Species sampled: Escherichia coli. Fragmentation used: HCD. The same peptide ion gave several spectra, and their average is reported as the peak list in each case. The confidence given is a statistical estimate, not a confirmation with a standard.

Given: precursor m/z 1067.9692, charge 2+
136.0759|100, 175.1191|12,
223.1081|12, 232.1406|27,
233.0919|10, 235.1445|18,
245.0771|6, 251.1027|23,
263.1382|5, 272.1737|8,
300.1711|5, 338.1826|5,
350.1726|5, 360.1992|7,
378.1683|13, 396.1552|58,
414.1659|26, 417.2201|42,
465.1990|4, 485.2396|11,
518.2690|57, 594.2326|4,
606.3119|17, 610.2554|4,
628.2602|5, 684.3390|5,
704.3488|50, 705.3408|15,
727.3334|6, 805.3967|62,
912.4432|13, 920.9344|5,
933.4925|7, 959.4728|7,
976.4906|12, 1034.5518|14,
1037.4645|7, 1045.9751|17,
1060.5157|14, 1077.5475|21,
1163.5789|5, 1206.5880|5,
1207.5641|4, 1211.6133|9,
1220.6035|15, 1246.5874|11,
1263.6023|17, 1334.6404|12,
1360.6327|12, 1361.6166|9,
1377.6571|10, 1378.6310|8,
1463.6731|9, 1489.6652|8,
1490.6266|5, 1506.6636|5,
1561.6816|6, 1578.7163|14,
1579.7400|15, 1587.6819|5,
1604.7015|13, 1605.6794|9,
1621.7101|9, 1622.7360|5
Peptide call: YSYVD[Carboxy]ENGETKTWTGQGR (prob. 99%)
Mods: carboxylation on D5 | Elemental formula: C91H131N25O35 | Theoretical neutral mass: 2133.9239 Da | Matched intensity: 61% | Order taken from the database: Y1-S2, V4-E6, E9-T10
Matched peaks: y1 (175.1191) | y2 (232.1406) | y3 (360.1992) | y4 (417.2201) | y5 (518.2690) | y6 (704.3488) | y7 (805.3967) | y8 (933.4925) | y10 (1163.5789) | y11 (1220.6035) | y12 (1334.6404) | b2 (251.1027) | b3 (414.1659) | y14-H2O (1604.7015) | y14-NH3 (1605.6794) | b2-H2O (233.0919) | b3-H2O (396.1552) | a2 (223.1081) | int(YV-CO) (235.1445) | int(YV) (263.1382) | int(SYV) (350.1726) | immonium Y (136.0759) | y6 13C (705.3408)